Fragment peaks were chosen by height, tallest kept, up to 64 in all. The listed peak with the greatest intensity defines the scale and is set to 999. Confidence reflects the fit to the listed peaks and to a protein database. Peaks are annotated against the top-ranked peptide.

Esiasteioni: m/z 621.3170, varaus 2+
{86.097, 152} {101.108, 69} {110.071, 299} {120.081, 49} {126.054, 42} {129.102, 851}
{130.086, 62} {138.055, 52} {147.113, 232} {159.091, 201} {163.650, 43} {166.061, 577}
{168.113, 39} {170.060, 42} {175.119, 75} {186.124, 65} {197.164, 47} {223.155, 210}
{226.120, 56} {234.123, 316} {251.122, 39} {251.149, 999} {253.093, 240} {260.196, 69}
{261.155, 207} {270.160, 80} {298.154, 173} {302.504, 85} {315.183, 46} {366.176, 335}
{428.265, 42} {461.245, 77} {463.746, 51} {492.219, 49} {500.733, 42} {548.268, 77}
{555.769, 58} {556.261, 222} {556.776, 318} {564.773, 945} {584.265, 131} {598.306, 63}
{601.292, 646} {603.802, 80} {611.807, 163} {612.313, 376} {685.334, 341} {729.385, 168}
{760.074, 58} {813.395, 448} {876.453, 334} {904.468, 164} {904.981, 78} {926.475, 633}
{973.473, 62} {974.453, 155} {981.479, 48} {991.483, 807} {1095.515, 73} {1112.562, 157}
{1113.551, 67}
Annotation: 147.113 is y1 +K | 261.155 is y2 +N | 601.292 is y5 +PNE | 729.385 is y6 +K | 876.453 is y7 +F | 991.483 is y8 +D | 564.773 is y9^2+ +H | 251.149 is b2 +IH | 366.176 is b3 +D | 981.479 is b8 | 1095.515 is b9 +N | 548.268 is b9^2+ | 129.102 is y1-18 | 130.086 is y1-17 | 584.265 is y5-17 | 973.473 is y8-18 | 974.453 is y8-17 | 555.769 is y9-18^2+ | 556.261 is y9-17^2+ | 223.155 is a2 | 612.313 is p-18^2+ | 253.093 is HD internal | 86.097 is immonium L/I | 101.108 is immonium K | 110.071 is immonium H | 120.081 is immonium F
What it could be: {"IHDFKPNENK": "99%"}
Precursor mass error: -0.5 ppm; Share of listed intensity explained: 62%; Bond coverage: 7 of 9; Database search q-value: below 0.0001; Protein's organism: Nasonia vitripennis; Order not fixed by the main ion series: P6-E8
Likely also present: KWLQSHSQAR (2+, m/z 620.83): 175.119 is y1 | 315.183 is b2 | 428.265 is b3 | 461.245 is y4 | 598.306 is y5 | 685.334 is y6 | 813.395 is y7 | 926.475 is y8 | 1112.562 is y9

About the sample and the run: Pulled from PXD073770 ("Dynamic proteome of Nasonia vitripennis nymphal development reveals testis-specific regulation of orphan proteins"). Origin (species): Nasonia vitripennis. Digestion protease: trypsin. Data were collected on Q Exactive HF.